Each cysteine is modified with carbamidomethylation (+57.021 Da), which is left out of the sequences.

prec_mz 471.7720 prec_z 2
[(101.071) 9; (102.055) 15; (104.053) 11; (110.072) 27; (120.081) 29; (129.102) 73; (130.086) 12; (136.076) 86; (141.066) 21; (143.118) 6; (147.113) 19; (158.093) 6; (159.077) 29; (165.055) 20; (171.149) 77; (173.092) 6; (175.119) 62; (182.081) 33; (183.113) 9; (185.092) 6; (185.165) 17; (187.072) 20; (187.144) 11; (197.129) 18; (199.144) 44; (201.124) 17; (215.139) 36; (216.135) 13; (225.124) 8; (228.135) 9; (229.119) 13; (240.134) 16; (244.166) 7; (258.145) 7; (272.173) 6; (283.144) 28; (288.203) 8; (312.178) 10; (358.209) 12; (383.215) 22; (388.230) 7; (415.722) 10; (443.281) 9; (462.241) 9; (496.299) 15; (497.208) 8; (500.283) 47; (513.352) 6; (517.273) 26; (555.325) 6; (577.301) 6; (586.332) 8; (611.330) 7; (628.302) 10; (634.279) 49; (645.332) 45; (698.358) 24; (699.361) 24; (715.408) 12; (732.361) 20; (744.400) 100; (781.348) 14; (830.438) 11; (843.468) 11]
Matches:
* VVVQENVR 99%
Mods: none; Chemical formula: C40H71N13O13; Calculated monoisotopic mass: 941.5294 Da; Precursor mass error: +0.0 ppm; Bond coverage: 6 of 7; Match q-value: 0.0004; Protein's organism: Mus musculus
Peak labels: imm(Q) = 101.071, imm(E) = 102.055, y1-NH3 = 158.093, a2 = 171.149, y1 = 175.119, b2 = 199.144, y3 = 388.230, y4 = 517.273, y5-NH3 = 628.302, y5 = 645.332, y6 = 744.400, y7 = 843.468
Probable co-eluting peptide: ELSDIAHR [z=2] - y2 = 312.178, y3 = 383.215, y4 = 496.299, y5 = 611.330, y6 = 698.358

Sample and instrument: The sample was obtained from Mus musculus. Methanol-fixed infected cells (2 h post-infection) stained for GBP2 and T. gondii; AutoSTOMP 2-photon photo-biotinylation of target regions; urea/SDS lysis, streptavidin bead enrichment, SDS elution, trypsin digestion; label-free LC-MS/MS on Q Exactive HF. Experimental condition: strain: T. gondii ME49 expressing GFP and luciferase; material: bone marrow-derived dendritic cells; treatment: Toxoplasma gondii infection; time: 2 h post-infection. Digestion: trypsin. Tandem mass spectra were obtained on Q Exactive HF by means of HCD fragmentation.